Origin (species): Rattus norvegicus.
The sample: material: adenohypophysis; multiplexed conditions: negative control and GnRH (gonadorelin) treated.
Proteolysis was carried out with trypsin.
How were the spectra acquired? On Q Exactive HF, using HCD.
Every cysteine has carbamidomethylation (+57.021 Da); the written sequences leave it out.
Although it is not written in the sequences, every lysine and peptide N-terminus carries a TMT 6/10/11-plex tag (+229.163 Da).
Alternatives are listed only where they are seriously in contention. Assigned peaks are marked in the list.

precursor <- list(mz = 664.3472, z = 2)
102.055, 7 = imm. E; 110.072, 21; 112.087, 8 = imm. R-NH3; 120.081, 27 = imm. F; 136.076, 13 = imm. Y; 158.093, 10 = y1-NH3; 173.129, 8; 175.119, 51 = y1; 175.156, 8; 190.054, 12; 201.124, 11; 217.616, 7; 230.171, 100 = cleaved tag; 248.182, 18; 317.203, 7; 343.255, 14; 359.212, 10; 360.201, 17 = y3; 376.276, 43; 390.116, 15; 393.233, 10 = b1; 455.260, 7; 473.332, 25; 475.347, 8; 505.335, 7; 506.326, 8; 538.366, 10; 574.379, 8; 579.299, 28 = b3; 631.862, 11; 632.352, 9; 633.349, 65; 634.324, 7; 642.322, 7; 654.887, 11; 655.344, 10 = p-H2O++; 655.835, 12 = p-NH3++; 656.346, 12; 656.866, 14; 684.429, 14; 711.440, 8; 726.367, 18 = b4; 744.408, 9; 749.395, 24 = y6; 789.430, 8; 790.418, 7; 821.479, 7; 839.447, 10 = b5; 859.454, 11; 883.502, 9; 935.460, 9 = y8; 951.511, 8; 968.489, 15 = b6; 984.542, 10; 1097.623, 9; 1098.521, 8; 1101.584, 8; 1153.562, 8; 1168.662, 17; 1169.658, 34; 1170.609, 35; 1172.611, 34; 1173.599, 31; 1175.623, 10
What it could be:
#1 YADFIEANR [99%]
Modifications: only the fixed ones
Elemental formula: C57[13C]4H91N14[15N]O18
Calculated monoisotopic mass: 1326.6771 Da
Mass error: +2.1 ppm
Explained intensity: 36%
Backbone bonds with an ion: 6 of 8
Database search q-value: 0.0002
Observed mass: 1326.680 Da